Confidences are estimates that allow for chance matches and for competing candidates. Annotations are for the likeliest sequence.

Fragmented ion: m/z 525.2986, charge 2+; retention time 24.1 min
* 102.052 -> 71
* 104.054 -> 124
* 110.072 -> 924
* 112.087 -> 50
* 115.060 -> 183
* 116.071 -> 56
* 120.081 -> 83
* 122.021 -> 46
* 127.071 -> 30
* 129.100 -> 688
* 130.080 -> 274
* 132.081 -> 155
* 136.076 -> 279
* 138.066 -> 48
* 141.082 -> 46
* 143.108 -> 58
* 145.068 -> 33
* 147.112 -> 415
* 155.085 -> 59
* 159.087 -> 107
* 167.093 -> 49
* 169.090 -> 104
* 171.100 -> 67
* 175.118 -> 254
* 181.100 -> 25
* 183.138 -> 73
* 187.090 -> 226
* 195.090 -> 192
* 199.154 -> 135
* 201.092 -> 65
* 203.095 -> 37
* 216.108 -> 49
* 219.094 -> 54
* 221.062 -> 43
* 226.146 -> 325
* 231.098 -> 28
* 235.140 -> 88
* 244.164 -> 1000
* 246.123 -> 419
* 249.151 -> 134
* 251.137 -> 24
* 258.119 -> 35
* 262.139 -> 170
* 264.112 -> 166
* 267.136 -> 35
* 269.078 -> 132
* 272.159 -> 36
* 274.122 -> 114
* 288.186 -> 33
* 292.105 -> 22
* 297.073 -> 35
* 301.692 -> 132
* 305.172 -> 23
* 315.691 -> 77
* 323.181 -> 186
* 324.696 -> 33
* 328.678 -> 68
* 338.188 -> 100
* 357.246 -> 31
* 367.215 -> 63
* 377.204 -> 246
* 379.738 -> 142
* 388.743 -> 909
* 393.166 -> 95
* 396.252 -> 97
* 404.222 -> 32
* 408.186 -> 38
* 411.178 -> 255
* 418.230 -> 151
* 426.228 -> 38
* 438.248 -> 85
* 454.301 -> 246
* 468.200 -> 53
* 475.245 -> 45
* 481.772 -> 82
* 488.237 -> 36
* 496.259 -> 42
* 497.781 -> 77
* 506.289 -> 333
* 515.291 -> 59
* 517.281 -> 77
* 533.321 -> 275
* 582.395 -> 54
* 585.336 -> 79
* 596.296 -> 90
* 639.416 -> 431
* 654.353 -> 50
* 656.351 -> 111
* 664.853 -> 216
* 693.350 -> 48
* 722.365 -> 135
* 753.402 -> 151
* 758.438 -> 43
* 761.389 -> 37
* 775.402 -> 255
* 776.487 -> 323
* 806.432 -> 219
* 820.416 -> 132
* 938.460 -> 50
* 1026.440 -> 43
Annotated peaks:
- 147.112: y1 +K
- 244.164: y2 +P
- 357.246: y3 +L
- 454.301: y4 +P
- 582.395: y5 +K
- 639.416: y6 +G
- 776.487: y7 +H
- 388.743: y7^2+
- 274.122: b2 +SW
- 411.178: b3 +H
- 468.200: b4 +G
- 596.296: b5 +K
- 693.350: b6 +P
- 806.432: b7 +L
- 393.166: b3-H2O
- 246.123: a2
- 323.181: HGK internal
- 110.072: imm. H
Peptide candidates: {"SWHGKPLPK": "99%"}
Mods: none
Formula: C50H76N14O11
Calculated mass: 1048.5818 Da
Error: +0.8 ppm
Source protein: Transketolase (TKT, F1P1A5)
Residues: 256-264
Peptide ends: one end was not made by the enzyme

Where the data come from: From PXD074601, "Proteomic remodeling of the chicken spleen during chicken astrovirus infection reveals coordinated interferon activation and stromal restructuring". Species: Gallus gallus. The sample: strain: specific-pathogen-free White Leghorn; material: spleen; time: 4 days post-infection. The peptides result from digestion with trypsin. Spectrometer: Q Exactive.